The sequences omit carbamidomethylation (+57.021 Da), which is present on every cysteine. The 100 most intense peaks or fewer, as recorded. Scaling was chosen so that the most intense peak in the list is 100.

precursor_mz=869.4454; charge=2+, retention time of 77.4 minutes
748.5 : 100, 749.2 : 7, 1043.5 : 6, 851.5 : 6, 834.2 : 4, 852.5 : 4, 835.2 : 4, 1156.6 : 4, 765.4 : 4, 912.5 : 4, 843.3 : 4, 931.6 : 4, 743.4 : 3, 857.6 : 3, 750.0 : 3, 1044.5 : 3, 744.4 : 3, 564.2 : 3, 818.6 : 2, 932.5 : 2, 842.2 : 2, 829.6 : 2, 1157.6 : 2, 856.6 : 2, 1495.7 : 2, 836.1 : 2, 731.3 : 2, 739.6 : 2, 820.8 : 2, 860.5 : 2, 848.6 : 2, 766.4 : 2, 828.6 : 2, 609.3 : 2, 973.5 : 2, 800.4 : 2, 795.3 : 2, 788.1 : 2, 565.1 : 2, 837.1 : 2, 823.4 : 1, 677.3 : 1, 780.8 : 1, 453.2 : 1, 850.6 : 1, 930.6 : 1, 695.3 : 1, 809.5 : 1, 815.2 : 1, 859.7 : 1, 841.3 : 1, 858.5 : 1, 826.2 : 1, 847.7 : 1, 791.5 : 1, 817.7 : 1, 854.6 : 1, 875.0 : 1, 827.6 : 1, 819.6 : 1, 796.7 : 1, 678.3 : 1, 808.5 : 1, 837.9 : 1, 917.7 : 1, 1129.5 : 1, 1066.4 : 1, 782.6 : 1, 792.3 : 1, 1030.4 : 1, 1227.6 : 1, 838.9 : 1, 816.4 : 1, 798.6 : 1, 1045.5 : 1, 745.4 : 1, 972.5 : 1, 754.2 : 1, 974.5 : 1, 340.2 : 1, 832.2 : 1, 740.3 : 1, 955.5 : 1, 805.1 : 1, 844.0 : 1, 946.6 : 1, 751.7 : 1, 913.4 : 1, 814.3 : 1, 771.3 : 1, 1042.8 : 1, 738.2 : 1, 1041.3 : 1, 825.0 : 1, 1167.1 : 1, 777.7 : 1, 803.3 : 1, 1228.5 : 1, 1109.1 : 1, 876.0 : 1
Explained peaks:
748.5 y14++
1043.5 y9
1156.6 y10
765.4 y7
912.5 y8
1044.5 y9 13C
564.2 b6-H2O
1157.6 y10 13C
1495.7 y14
766.4 y7 13C
913.4 y8 13C
Best match: EIPGNAIMFGVYEAVK
ID confidence: 90%
Modified residues: none | Formula: C80H124N18O23S | Monoisotopic mass: 1736.8807 Da | Mass error: -2.6 ppm | Intensity explained: 48% | Order not shown by the fragments: E1-I2, P3-A6, G10-K16

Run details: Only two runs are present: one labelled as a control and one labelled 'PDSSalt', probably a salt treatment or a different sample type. Proteins were cut into peptides with trypsin. Fragmentation technique: CID. MS2 resolution: low (0.5 m/z tolerance).